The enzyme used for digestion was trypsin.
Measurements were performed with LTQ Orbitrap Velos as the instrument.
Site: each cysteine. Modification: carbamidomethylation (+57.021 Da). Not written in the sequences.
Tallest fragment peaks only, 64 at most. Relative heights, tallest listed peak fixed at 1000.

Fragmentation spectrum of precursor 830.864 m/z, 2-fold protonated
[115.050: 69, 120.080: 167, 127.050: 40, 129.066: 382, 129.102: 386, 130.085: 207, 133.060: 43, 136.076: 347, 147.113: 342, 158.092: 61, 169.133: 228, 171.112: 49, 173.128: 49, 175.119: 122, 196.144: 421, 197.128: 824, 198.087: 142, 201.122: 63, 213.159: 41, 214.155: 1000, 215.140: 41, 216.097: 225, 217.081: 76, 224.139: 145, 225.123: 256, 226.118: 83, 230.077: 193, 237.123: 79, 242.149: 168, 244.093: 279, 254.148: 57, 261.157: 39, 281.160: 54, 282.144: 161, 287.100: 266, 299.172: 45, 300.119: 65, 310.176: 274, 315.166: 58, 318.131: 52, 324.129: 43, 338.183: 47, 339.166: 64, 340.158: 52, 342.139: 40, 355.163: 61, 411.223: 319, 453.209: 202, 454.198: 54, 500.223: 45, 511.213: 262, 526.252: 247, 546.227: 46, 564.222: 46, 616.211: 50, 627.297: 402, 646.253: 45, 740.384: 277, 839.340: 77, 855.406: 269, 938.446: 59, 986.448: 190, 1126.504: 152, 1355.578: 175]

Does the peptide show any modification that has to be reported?
Yes - oxidation on M7.

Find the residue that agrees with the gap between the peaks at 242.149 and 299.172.
Taking the difference yields 57.023, in agreement with glycine (G), residue mass 57.021.

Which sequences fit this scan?
QIGGDGM[+15.9949]MDITDTYK
Assignment confidence: 0.95

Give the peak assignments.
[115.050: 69 int. GG, 120.080: 167 none, 127.050: 40 none, 129.066: 382 none, 129.102: 386 y1-H2O, 130.085: 207 y1-NH3, 133.060: 43 none, 136.076: 347 imm Y, 147.113: 342 y1, 158.092: 61 none, 169.133: 228 none, 171.112: 49 int. IG, 173.128: 49 none, 175.119: 122 none, 196.144: 421 none, 197.128: 824 int. IT-H2O, 198.087: 142 none, 201.122: 63 none, 213.159: 41 none, 214.155: 1000 a2, 215.140: 41 int. IT, 216.097: 225 none, 217.081: 76 int. TD, 224.139: 145 b2-H2O, 225.123: 256 b2-NH3, 226.118: 83 none, 230.077: 193 int. GGD, 237.123: 79 none, 242.149: 168 b2, 244.093: 279 none, 254.148: 57 none, 261.157: 39 none, 281.160: 54 b3-H2O, 282.144: 161 b3-NH3, 287.100: 266 int. GGDG, 299.172: 45 b3, 300.119: 65 int. TDT-H2O, 310.176: 274 y2, 315.166: 58 none, 318.131: 52 int. TDT, 324.129: 43 none, 338.183: 47 b4-H2O, 339.166: 64 b4-NH3, 340.158: 52 none, 342.139: 40 none, 355.163: 61 none, 411.223: 319 y3, 453.209: 202 b5-H2O, 454.198: 54 b5-NH3, 500.223: 45 none, 511.213: 262 b6-NH3, 526.252: 247 y4, 546.227: 46 none, 564.222: 46 none, 616.211: 50 none, 627.297: 402 y5, 646.253: 45 none, 740.384: 277 y6, 839.340: 77 none, 855.406: 269 y7, 938.446: 59 none, 986.448: 190 y8, 1126.504: 152 y10-CH4SO, 1355.578: 175 y13-CH4SO]

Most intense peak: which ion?
The peak at m/z 214.155 is a2: the first 2 residues (QI), charge 1+, minus CO.

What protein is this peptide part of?
Coagulation factor XIII A chain (F13A1, P00488), residues 469 to 483.

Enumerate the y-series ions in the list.
y1, y2, y3, y4, y5, y6, y7 and y8.

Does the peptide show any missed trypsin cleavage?
Count: 0.